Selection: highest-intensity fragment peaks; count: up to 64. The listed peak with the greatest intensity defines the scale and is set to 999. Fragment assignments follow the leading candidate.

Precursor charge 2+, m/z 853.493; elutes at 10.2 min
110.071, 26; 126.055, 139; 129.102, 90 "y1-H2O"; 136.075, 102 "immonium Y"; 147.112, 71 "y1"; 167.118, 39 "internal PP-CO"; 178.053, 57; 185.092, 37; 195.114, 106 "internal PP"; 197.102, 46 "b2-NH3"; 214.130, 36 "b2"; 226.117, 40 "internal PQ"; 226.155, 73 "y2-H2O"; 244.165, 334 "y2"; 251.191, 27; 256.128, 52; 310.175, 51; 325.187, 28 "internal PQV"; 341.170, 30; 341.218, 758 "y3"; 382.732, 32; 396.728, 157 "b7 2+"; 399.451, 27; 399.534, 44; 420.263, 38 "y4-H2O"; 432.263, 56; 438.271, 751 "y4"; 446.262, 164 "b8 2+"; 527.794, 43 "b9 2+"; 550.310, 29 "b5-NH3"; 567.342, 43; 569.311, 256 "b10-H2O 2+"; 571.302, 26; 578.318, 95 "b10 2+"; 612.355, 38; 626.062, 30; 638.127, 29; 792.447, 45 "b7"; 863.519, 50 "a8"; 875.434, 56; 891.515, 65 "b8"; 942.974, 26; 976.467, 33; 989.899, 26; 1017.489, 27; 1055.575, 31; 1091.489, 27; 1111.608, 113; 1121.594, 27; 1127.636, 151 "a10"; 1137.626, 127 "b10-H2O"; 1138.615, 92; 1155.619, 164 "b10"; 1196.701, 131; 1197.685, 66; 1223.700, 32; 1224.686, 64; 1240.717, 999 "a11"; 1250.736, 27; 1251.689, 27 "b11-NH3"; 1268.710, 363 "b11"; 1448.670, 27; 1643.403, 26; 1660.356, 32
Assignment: GRPK(+57.02)APQVYTIPPPK 70%; or something else 30%

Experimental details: The specimen is from Homo sapiens. Sample conditions: strain: MCF-7; material: cells; health: breast cancer cell line; extract: anti-Flag affinity purification. The peptides result from digestion with trypsin. The spectra come from Q Exactive, and fragmentation was by HCD.